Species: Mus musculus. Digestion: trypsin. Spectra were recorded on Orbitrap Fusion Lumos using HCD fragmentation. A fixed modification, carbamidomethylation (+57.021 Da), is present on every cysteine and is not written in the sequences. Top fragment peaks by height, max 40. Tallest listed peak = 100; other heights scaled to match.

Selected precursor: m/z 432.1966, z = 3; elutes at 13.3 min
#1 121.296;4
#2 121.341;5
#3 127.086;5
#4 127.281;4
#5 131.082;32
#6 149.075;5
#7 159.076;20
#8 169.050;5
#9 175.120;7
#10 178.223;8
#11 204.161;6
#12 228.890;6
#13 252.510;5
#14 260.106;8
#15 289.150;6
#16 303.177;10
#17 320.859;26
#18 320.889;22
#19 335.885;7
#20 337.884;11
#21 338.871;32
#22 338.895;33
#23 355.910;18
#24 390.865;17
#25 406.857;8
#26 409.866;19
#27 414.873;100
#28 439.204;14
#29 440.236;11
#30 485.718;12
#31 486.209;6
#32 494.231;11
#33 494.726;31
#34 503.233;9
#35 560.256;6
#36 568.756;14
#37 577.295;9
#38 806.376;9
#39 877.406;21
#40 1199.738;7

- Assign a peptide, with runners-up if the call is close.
  SAMQANDHHQR 99%

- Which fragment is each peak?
  175.120 y1 +R; 303.177 y2 +Q; 440.236 y3 +H; 577.295 y4 +H; 289.150 y4^2+; 806.376 y6 +ND; 877.406 y7 +A; 439.204 y7^2+; 503.233 y8^2+ +Q; 568.756 y9^2+ +M; 159.076 b2 +SA; 494.231 y8-H2O^2+; 494.726 y8-NH3^2+; 131.082 a2

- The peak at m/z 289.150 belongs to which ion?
  You are looking at y4^2+ at m/z 289.150, which corresponds to the last 4 residues (HHQR), charge 2+.